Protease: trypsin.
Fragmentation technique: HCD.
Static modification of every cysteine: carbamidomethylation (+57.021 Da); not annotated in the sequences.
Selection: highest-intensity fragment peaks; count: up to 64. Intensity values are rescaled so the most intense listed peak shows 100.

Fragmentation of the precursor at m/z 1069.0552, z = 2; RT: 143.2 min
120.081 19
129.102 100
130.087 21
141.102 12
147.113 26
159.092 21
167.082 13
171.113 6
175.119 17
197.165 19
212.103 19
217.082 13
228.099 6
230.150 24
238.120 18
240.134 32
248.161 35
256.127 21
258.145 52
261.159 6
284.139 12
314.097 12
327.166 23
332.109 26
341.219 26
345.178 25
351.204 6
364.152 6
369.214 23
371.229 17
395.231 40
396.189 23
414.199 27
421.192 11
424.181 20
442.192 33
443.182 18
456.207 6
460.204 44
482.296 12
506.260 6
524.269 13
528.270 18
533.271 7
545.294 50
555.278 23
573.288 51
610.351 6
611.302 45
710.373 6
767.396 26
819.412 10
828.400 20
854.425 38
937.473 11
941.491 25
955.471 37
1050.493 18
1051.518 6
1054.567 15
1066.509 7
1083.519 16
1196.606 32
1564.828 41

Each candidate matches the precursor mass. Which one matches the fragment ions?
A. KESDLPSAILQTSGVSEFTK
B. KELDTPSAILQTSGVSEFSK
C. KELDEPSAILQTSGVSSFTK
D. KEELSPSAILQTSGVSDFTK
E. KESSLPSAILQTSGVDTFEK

It's A: KESDLPSAILQTSGVSEFTK.

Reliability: very strong, 99%
What each peak is: 120.08 imm. F, 129.10 y1-H2O, 130.09 y1-NH3, 147.11 y1, 217.08 int. ES, 230.15 a2, 238.12 int. PSA-H2O, 240.13 b2-H2O, 248.16 y2, 256.13 int. PSA, 258.15 b2, 314.10 int. ESD-H2O, 327.17 b3-H2O, 332.11 int. ESD, 345.18 b3, 364.15 int. SEF, 369.21 int. LPSA, 395.23 y3, 442.19 b4-H2O, 443.18 b4-NH3, 460.20 b4, 482.30 int. PSAIL, 506.26 y4-H2O, 524.27 y4, 533.27 y10-H2O 2+, 545.29 a5, 555.28 b5-H2O, 573.29 b5, 610.35 int. PSAILQ, 611.30 y5, 710.37 y6, 767.40 y7, 828.40 b8, 854.43 y8, 937.47 y9-H2O, 941.49 b9, 955.47 y9, 1054.57 b10, 1066.51 y10-NH3, 1083.52 y10, 1196.61 y11, 1564.83 y15